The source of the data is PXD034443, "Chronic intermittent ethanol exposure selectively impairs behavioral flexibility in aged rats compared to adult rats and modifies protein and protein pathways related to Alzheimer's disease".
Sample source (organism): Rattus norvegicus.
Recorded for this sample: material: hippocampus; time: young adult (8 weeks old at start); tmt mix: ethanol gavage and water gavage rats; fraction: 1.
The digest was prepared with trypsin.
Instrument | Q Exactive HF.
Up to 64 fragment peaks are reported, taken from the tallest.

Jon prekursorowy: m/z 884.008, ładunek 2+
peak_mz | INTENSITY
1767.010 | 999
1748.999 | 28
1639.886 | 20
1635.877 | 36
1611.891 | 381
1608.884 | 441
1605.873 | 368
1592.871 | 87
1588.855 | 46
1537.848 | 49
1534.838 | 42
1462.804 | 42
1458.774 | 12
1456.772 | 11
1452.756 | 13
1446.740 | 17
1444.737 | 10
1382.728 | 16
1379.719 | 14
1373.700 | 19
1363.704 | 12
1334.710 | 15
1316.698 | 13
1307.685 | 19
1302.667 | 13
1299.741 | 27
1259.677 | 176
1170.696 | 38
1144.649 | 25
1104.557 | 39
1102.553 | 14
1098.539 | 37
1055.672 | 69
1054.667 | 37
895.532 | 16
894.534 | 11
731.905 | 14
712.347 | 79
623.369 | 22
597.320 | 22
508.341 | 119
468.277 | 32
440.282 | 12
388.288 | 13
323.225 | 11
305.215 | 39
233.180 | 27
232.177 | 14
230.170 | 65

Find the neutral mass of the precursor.
By the relation M = (m/z − 1.00728) × 2, M is 1766.001 Da.

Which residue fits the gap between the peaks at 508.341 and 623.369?
Observed 115.028, residue mass 115.027, matched to aspartate (D).

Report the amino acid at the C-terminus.
It is lysine (K).

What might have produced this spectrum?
{"[+304.2071]-YEDK[+304.2071]DGK[+304.2071]": "99%"}

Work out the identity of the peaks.
1767.01 is parent, 1259.68 is b5, 508.34 is y2, 712.35 is b3, 1055.67 is y4, 305.22 is tag ion, 1170.70 is y5, 468.28 is b1, 1299.74 is y6, 1144.65 is b4, 597.32 is b2, 623.37 is y3, 1316.70 is b6, 440.28 is a1

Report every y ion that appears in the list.
y2, y3, y4, y5 and y6.

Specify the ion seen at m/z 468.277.
For m/z 468.277, the assignment is b1: the first residue (Y), charge 1+.

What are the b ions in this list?
b1, b2, b3, b4, b5 and b6.

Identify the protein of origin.
Aflatoxin B1 aldehyde reductase member 2 (Akr7a2, Q8CG45), residues 247 to 253.